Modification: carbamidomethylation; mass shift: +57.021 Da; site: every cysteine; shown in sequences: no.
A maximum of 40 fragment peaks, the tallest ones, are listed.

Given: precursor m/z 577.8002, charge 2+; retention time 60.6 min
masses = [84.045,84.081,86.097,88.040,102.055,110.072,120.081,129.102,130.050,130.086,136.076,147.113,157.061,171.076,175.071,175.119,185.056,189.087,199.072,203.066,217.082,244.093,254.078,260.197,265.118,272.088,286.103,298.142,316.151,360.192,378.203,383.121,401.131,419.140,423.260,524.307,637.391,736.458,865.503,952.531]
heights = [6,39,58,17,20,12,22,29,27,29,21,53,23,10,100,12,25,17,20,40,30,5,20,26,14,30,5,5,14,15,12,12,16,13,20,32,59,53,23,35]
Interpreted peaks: 175.071 = a2, 637.391 = y5, 86.097 = immonium L/I, 736.458 = y6, 147.113 = y1, 203.066 = b2, 84.081 = immonium K-NH3, 952.531 = y8, 524.307 = y4, 217.082 = int SE, 272.088 = b3-H2O, 129.102 = y1-H2O, 130.086 = y1-NH3, 260.197 = y2, 185.056 = b2-H2O, 865.503 = y7, 136.076 = immonium Y, 199.072 = int SE-H2O, 102.055 = immonium E, 423.260 = y3, 88.040 = a1, 189.087 = int SE-CO, 401.131 = b4-H2O, 360.192 = int LTY-H2O, 316.151 = int SEV, 265.118 = int TY, 419.140 = b4, 378.203 = int LTY, 84.045 = immonium E-H2O, 298.142 = int SEV-H2O
Putative peptide: DSSEVLTYIK
Posterior probability: 99%
Precursor error: -0.7 ppm | Intensity explained: 86% | Bond coverage: 8 of 9 | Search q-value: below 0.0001 | Observed mass: 1153.586 Da

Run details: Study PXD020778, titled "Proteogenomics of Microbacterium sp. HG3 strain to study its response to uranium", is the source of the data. Origin (species): Microbacterium sp. Sample conditions: strain: HG3. The peptides come from proteins digested with trypsin. Acquisition was done on Q Exactive HF.